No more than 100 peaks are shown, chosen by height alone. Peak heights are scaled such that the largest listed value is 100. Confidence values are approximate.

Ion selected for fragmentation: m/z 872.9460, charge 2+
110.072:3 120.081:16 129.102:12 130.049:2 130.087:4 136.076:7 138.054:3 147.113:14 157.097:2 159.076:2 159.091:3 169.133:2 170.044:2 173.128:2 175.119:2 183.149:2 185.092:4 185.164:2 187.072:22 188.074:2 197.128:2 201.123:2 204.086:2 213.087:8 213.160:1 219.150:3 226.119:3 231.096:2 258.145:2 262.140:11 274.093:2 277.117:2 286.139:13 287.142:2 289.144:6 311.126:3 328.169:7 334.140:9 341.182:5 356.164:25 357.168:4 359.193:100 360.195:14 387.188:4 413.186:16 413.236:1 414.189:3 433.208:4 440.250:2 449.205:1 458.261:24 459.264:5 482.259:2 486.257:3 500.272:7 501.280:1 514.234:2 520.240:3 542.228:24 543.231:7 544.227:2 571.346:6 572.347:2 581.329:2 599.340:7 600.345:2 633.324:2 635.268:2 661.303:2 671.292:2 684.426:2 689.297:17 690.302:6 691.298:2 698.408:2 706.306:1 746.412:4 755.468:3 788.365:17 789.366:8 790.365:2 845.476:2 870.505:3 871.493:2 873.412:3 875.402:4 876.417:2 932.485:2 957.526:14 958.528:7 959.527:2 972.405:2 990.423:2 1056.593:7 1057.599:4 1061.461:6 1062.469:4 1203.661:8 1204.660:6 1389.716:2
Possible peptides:
1. C(pyrocam)LVGEFVSDALLVPDK, probability 0.70
Precursor neutral mass: 1743.877 Da
Matched peaks:
imm(F)	120.08
y1-H2O+	129.10
y1-NH3+	130.09
y1+	147.11
internal VG	157.10
internal GE-CO	159.08
internal VP-CO	169.13
internal PD-CO	185.09
internal LV-CO	185.16
internal GE	187.07
internal GE isotope	188.07
internal VP	197.13
internal PD	213.09
internal LV	213.16
y2+	262.14
internal EF	277.12
internal VGE	286.14
internal VGE isotope	287.14
a3+	328.17
internal GEF	334.14
y3-H2O+	341.18
b3+	356.16
b3+ isotope	357.17
y3+	359.19
y3+ isotope	360.20
internal SDAL	387.19
b4+	413.19
b4+ isotope	414.19
internal VGEF	433.21
y4-H2O+	440.25
internal FVSD	449.21
y4+	458.26
y4+ isotope	459.26
a5+	514.23
b5+	542.23
b5+ isotope	543.23
y5+	571.35
y5+ isotope	572.35
a6+	661.30
b6-H2O+	671.29
y6+	684.43
b6+	689.30
b6+ isotope	690.30
y7+	755.47
b7+	788.37
b7+ isotope	789.37
b7+ 2nd isotope	790.37
b8+	875.40
y9+	957.53
y9+ isotope	958.53
y9+ 2nd isotope	959.53
b9-H2O+	972.41
b9+	990.42
y10+	1056.59
y10+ isotope	1057.60
b10+	1061.46
b10+ isotope	1062.47
y11+	1203.66
y11+ isotope	1204.66
y13+	1389.72

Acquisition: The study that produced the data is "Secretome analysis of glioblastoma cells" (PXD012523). The origin of the sample is Homo sapiens. The sample: strain: LN308 glioblastoma cell line; material: conditioned medium (secretome); medium: serum-free DMEM; extract: ethanol-precipitated proteins, tryptic digest. For digestion, trypsin was used. MS instrument: Q Exactive | fragmentation: HCD.